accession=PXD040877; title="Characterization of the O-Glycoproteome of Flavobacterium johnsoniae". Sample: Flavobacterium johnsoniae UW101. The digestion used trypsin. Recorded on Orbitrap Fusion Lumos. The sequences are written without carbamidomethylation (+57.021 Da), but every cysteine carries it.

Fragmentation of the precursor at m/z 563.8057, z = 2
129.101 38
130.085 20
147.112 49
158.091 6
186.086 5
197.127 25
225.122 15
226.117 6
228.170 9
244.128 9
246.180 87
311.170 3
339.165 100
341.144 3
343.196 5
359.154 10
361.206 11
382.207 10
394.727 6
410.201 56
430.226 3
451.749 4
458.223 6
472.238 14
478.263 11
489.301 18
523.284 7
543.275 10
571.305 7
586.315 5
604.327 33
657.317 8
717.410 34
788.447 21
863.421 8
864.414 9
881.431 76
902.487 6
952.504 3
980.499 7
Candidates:
- (pyro)-QLNALDKDVK: secure, 99%
PTMs: cyclisation to pyroglutamate on the N-terminus; Molecular formula: C49H83N13O17; Precursor error: -5.4 ppm; Matched intensity: 93%; Backbone bonds with an ion: 8 of 9; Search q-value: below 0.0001; Source protein: Fructose-bisphosphate aldolase class 1 (fda, A5FLD7); Position in protein: 203-212; Species: Flavobacterium johnsoniae; Measured neutral mass: 1125.597 Da
Fragment ions: 147.112 y1, 246.180 y2, 361.206 y3, 489.301 y4, 604.327 y5, 717.410 y6, 788.447 y7, 394.727 y7++, 902.487 y8, 451.749 y8++, 225.122 b2, 339.165 b3, 410.201 b4, 523.284 b5, 881.431 b8, 980.499 b9, 129.101 y1-H2O, 130.085 y1-NH3, 228.170 y2-H2O, 343.196 y3-H2O, 586.315 y5-H2O, 863.421 b8-H2O, 197.127 a2, 311.170 a3, 382.207 a4, 952.504 a9, 158.091 int(NA-CO), 186.086 int(NA), 244.128 int(DK), 359.154 int(DKD), 458.223 int(DKDV), 472.238 int(LDKD)